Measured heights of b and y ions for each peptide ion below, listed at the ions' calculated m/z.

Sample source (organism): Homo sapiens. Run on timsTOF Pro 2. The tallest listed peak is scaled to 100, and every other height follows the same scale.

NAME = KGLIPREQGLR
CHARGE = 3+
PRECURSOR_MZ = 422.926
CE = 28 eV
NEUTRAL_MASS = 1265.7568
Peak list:
299.208 : 50 = b3 / 379.717 : 30 = y6++ / 428.243 : 77 = y7++ / 473.283 : 76 = y4 /
484.785 : 63 = y8++ / 541.327 : 15 = y9++ / 569.838 : 100 = y10++ / 602.326 : 35 = y5 /
758.427 : 12 = y6 / 855.480 : 30 = y7

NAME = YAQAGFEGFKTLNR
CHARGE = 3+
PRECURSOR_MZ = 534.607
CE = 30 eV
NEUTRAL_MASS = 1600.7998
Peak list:
235.108 : 31 = b2 / 289.162 : 5 = y2 / 363.166 : 36 = b3 / 389.732 : 39 = y6++ /
402.246 : 5 = y3 / 418.243 : 25 = y7++ / 434.203 : 18 = b4 / 482.764 : 22 = y8++ /
491.225 : 5 = b5 / 503.294 : 76 = y4 / 556.298 : 67 = y9++ / 584.809 : 72 = y10++ /
620.328 : 100 = y11++ / 631.389 : 33 = y5 / 684.357 : 23 = y12++ / 719.875 : 19 = y13++ /
778.457 : 19 = y6 / 835.478 : 21 = y7 / 964.521 : 23 = y8 / 1111.589 : 12 = y9 /
1168.611 : 17 = y10 / 1239.648 : 19 = y11

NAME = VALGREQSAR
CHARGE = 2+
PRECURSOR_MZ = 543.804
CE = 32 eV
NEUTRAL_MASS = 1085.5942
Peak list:
333.188 : 76 = y3 / 461.247 : 42 = y4 / 497.319 : 54 = b5 / 590.289 : 100 = y5 /
626.362 : 30 = b6 / 841.453 : 51 = b8 / 912.490 : 10 = b9 / 916.496 : 21 = y8

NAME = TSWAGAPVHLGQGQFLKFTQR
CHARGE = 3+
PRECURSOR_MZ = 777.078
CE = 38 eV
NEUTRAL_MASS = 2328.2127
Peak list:
375.166 : 51 = b3 / 396.740 : 96 = y6++ / 404.225 : 38 = y3 / 446.203 : 75 = b4 /
454.225 : 10 = b9++ / 470.274 : 14 = y7++ / 503.225 : 27 = b5 / 551.294 : 24 = y4 /
562.814 : 75 = y9++ / 574.262 : 11 = b6 / 626.844 : 57 = y10++ / 631.817 : 10 = b13++ /
655.354 : 22 = y11++ / 679.389 : 79 = y5 / 711.896 : 60 = y12++ / 770.383 : 49 = b8 /
780.426 : 13 = y13++ / 792.473 : 55 = y6 / 829.960 : 24 = y14++ / 878.486 : 65 = y15++ /
914.005 : 35 = y16++ / 939.541 : 23 = y7 / 942.516 : 34 = y17++ / 978.034 : 100 = y18++ /
1071.074 : 28 = y19++ / 1124.621 : 10 = y9 / 1309.701 : 21 = y11 / 1559.844 : 36 = y13

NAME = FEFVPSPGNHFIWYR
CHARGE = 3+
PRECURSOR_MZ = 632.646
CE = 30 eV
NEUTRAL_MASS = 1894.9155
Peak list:
277.118 : 69 = b2 / 424.187 : 69 = b3 / 518.262 : 27 = y7++ / 523.255 : 10 = b4 /
524.262 : 43 = y3 / 546.772 : 45 = y8++ / 595.299 : 100 = y9++ / 620.308 : 53 = b5 /
637.346 : 64 = y4 / 638.815 : 68 = y10++ / 687.341 : 71 = y11++ / 736.875 : 28 = y12++ /
784.414 : 24 = y5 / 921.473 : 24 = y6 / 1035.516 : 12 = y7 / 1092.537 : 22 = y8 /
1189.590 : 56 = y9 / 1276.622 : 14 = y10 / 1373.675 : 11 = y11

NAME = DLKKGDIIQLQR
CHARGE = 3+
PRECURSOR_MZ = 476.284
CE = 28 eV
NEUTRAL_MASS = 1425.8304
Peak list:
303.178 : 14 = y2 / 329.206 : 9 = y5++ / 385.724 : 92 = b7++ / 416.262 : 37 = y3 /
442.266 : 58 = b8++ / 485.308 : 19 = b4 / 542.330 : 54 = b5 / 544.320 : 100 = y4 /
657.357 : 19 = b6 / 657.404 : 31 = y5 / 770.441 : 80 = b7 / 885.515 : 36 = y7 /
942.537 : 19 = y8 / 1070.632 : 55 = y9

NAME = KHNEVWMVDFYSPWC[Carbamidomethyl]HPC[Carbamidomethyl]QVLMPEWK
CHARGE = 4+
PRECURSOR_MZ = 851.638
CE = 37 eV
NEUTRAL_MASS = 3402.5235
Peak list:
333.192 : 52 = y2 / 397.701 : 33 = b6++ / 463.221 : 13 = b7++ / 512.755 : 15 = b8++ /
559.287 : 34 = y4 / 570.269 : 67 = b9++ / 608.315 : 29 = b5 / 643.803 : 84 = b10++ /
712.844 : 76 = y11++ / 725.335 : 100 = b11++ / 794.394 : 46 = b6 / 803.412 : 12 = y6 /
902.480 : 13 = y7 / 910.417 : 12 = b14++ / 925.435 : 24 = b7 / 934.426 : 49 = y14++ /
977.942 : 80 = y15++ / 1030.539 : 56 = y8 / 1059.473 : 93 = y16++ / 1133.008 : 35 = y17++ /
1139.530 : 28 = b9 / 1190.521 : 43 = y18++ / 1305.575 : 12 = y20++ / 1424.681 : 46 = y11

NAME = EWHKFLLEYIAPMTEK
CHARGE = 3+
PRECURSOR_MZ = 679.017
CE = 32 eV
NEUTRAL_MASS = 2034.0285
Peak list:
338.670 : 100 = y6++ / 453.188 : 39 = b3 / 477.763 : 76 = b7++ / 508.244 : 19 = y4 /
542.285 : 90 = b8++ / 605.296 : 98 = y5 / 676.333 : 95 = y6 / 789.417 : 56 = y7 /
841.436 : 19 = b6 / 952.481 : 42 = y8 / 953.500 : 34 = y15++ / 1081.523 : 20 = y9 /
1083.562 : 56 = b8 / 1307.692 : 59 = y11 / 1454.760 : 80 = y12

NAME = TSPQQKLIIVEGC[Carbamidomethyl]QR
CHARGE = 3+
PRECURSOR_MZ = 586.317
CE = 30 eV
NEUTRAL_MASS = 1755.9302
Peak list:
303.178 : 18 = y2 / 463.208 : 28 = y3 / 520.230 : 81 = y4 / 542.257 : 40 = b5 /
608.348 : 35 = y10++ / 649.272 : 100 = y5 / 672.377 : 27 = y11++ / 727.887 : 34 = b13++ /
736.406 : 36 = y12++ / 748.341 : 91 = y6 / 783.436 : 8 = b7 / 784.932 : 31 = y13++ /
861.425 : 14 = y7 / 896.520 : 30 = b8 / 974.509 : 26 = y8 / 1009.604 : 8 = b9 /
1087.593 : 19 = y9 / 1215.688 : 32 = y10 / 1343.746 : 6 = y11

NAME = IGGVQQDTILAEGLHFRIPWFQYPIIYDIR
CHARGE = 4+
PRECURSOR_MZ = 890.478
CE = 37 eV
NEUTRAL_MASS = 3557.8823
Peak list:
228.134 : 100 = b3 / 288.203 : 93 = y2 / 327.203 : 100 = b4 / 445.261 : 58 = y7++ /
455.261 : 35 = b5 / 526.792 : 17 = y8++ / 566.293 : 15 = y4 / 583.320 : 14 = b6 /
590.822 : 55 = y9++ / 679.377 : 21 = y5 / 698.347 : 14 = b7 / 792.461 : 14 = y6 /
862.464 : 17 = y13++ / 889.514 : 89 = y7 / 912.479 : 48 = b9 / 918.492 : 82 = b17++ /
1014.049 : 39 = y15++ / 1023.560 : 61 = b19++ / 1025.563 : 31 = b10 / 1052.578 : 32 = y8 /
1082.578 : 17 = y16++ / 1096.600 : 46 = b11 / 1116.600 : 46 = b20++ / 1139.120 : 41 = y17++ /
1167.631 : 15 = y18++ / 1180.636 : 76 = y9 / 1190.134 : 20 = b21++ / 1232.152 : 75 = y19++ /
1254.163 : 38 = b22++ / 1267.671 : 14 = y20++ / 1324.213 : 52 = y21++ / 1335.695 : 31 = b23++ /
1380.755 : 14 = y22++ / 1384.221 : 17 = b24++ / 1488.792 : 14 = y24++ / 1513.784 : 14 = y11 /
1610.837 : 31 = y12

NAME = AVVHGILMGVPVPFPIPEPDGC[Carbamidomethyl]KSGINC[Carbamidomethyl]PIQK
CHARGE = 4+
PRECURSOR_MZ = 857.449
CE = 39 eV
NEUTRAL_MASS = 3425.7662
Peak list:
407.240 : 63 = b4 / 464.262 : 39 = b5 / 537.810 : 74 = b11++ / 577.346 : 47 = b6 /
645.339 : 30 = y5 / 690.430 : 21 = b7 / 738.850 : 38 = y13++ / 759.382 : 21 = y6 /
787.377 : 44 = y14++ / 821.470 : 19 = b8 / 878.492 : 34 = b9 / 900.424 : 25 = y16++ /
956.966 : 37 = y17++ / 977.560 : 32 = b10 / 1005.493 : 67 = y18++ / 1079.027 : 12 = y19++ /
1127.553 : 100 = y20++ / 1173.681 : 84 = b12 / 1225.614 : 9 = y22++ / 1573.746 : 54 = y14

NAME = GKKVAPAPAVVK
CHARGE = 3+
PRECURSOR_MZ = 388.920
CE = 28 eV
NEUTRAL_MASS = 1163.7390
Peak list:
246.181 : 28 = y2 / 314.219 : 48 = b3 / 326.711 : 55 = b7++ / 345.250 : 88 = y3 /
375.237 : 100 = b8++ / 413.287 : 26 = b4 / 416.287 : 68 = y4 / 484.324 : 29 = b5 /
513.340 : 70 = y5 / 584.377 : 13 = y6 / 652.414 : 47 = b7 / 681.429 : 55 = y7 /
749.467 : 26 = b8

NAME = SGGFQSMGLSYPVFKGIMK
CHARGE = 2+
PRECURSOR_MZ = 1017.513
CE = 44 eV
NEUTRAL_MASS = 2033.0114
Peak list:
448.259 : 92 = y4 / 477.209 : 75 = b5 / 564.241 : 100 = b6 / 576.354 : 88 = y5 /
695.282 : 45 = b7 / 723.422 : 24 = y6 / 752.303 : 55 = b8 / 865.387 : 88 = b9 /
919.543 : 43 = y8 / 1082.607 : 86 = y9 / 1169.639 : 51 = y10 / 1339.744 : 20 = y12 /
1470.785 : 24 = y13 / 1557.817 : 47 = y14 / 1586.767 : 71 = b15

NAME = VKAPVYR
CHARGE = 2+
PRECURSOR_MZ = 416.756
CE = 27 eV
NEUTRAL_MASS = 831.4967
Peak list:
228.171 : 19 = b2 / 299.208 : 16 = b3 / 338.182 : 18 = y2 / 437.251 : 7 = y3 /
534.303 : 71 = y4 / 605.341 : 100 = y5 / 733.436 : 16 = y6